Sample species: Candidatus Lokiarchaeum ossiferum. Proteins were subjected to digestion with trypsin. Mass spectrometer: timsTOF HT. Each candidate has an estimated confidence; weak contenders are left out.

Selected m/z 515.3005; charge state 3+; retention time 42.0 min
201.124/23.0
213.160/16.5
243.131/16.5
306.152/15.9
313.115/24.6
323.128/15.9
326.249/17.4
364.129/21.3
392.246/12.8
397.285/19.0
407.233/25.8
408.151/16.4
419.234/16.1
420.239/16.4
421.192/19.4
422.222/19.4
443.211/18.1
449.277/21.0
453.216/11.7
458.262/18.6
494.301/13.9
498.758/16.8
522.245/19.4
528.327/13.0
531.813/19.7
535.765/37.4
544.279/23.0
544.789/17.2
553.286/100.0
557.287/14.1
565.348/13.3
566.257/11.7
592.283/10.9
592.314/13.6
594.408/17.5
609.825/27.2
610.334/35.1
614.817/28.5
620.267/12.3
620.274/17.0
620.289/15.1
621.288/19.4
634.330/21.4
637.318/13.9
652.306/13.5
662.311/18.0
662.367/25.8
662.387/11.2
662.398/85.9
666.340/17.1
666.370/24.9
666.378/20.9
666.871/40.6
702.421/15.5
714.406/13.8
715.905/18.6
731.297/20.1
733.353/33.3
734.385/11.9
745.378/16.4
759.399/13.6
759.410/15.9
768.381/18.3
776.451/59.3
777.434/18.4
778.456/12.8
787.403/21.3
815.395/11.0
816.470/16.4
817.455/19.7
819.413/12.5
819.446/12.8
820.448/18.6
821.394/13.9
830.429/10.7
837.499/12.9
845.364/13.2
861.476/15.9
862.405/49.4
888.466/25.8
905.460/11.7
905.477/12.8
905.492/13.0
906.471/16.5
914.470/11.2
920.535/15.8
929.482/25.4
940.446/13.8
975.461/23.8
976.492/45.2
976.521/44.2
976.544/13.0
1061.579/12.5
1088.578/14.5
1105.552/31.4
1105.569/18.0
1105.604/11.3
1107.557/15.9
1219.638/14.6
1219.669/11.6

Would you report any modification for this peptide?
No reportable modification.

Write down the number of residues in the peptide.
Number of residues: 14.

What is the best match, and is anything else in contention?
IVLLEAENPAHIPK
Confidence: almost certain

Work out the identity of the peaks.
b2 (213.160); b3 (326.249); internal LEAE (443.211); y4 (494.301); y10-H2O++ (544.279); y10++ (553.286); y5 (565.348); y11++ (609.825); y6 (662.398); y12++ (666.370); y12++ isotope (666.871); y13++ (715.905); y7-NH3 (759.410); y7 (776.451); y8-NH3 (888.466); y8 (905.477); y9 (976.521); y10 (1105.569)